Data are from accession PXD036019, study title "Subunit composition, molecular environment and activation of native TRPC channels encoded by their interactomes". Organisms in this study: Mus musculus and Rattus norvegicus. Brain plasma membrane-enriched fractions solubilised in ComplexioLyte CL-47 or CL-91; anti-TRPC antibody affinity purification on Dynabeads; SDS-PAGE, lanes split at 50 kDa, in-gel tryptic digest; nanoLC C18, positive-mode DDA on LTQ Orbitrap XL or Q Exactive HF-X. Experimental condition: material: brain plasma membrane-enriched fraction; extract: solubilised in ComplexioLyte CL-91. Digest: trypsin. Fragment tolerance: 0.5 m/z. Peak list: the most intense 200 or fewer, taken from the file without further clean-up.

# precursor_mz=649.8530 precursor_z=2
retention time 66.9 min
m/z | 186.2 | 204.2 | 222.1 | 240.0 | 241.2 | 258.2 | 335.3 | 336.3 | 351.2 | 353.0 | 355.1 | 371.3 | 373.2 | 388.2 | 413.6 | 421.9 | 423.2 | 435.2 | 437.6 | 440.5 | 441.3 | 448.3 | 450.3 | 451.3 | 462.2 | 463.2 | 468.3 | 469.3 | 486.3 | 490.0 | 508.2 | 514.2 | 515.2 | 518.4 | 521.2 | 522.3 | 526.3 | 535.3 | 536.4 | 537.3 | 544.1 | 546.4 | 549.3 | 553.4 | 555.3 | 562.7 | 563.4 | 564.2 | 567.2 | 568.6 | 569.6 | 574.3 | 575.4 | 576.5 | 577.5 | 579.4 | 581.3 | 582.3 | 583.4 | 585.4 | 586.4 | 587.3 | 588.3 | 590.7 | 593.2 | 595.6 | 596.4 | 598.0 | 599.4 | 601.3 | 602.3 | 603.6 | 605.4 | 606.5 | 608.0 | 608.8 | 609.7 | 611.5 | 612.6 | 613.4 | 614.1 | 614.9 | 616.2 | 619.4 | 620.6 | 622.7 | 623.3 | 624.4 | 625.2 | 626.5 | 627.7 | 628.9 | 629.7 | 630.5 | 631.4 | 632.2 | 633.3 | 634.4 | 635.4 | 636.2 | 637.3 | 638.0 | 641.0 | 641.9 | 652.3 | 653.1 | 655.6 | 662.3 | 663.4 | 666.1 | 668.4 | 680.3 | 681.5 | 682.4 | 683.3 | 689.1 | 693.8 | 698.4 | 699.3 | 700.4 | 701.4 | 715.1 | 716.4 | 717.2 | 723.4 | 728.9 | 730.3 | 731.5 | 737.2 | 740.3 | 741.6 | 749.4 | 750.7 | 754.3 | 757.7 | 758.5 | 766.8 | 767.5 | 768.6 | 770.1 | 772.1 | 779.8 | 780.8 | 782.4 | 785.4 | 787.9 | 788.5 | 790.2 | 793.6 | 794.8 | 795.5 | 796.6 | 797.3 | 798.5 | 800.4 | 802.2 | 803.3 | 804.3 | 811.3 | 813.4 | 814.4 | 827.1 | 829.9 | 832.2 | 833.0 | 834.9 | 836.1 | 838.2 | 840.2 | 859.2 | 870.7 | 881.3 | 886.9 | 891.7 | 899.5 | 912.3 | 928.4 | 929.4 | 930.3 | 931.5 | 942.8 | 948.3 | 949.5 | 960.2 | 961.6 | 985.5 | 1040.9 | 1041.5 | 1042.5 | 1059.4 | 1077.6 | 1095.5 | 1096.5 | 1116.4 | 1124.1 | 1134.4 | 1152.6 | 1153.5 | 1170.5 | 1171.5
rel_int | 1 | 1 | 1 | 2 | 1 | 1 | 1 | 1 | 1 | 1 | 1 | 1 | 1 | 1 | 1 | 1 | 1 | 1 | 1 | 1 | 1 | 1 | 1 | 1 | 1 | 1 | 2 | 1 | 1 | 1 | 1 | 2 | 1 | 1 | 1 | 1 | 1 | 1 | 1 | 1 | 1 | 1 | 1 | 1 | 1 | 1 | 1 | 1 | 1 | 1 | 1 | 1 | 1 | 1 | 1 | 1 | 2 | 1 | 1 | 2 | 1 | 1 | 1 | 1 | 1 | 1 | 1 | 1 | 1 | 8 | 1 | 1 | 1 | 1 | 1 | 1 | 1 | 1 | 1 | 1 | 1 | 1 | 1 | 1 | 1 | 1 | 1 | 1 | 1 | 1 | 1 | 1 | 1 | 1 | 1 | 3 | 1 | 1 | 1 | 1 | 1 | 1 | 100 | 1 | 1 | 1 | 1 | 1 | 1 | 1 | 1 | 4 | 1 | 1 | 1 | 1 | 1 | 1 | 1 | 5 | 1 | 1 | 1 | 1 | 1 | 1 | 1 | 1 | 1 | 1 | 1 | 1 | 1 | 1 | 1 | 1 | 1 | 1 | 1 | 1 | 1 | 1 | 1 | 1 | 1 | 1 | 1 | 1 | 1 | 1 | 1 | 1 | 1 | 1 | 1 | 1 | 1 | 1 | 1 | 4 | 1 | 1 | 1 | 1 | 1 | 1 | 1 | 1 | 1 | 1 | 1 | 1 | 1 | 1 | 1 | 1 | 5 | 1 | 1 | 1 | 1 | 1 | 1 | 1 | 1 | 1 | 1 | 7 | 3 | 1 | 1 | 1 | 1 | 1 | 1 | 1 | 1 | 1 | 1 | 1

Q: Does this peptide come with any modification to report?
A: No, none to report.

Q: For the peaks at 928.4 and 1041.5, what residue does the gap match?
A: Measured gap 113.1 versus residue mass 113.1: a match to leucine or isoleucine (L/I).

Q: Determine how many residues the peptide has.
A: Residues: 11.

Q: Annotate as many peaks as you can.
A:
- 601.3: y5
- 700.4: y6 +V
- 813.4: y7 +L
- 928.4: y8 +D
- 1041.5: y9 +L
- 585.4: y10++ +K
- 468.3: b4-H2O
- 581.3: b5-H2O
- 680.3: b6-H2O
- 641.0: precursor-H2O++
- 469.3: b4-H2O isotope
- 582.3: b5-H2O isotope
- 602.3: y5 isotope
- 681.5: b6-H2O isotope
- 701.4: y6 isotope
- 814.4: y7 isotope
- 929.4: y8 isotope
- 1042.5: y9 isotope

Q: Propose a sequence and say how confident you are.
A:
#1 EKLDLVSYFGK [0.99]

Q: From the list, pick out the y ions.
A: y5, y6, y7, y8, y9 and y10.

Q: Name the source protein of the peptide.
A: 2',3'-cyclic-nucleotide 3'-phosphodiesterase (Cnp, P13233, Rattus norvegicus), residues 233 to 243.

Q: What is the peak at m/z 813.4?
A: m/z 813.4 represents y7, namely the last 7 residues (LVSYFGK), charge 1+.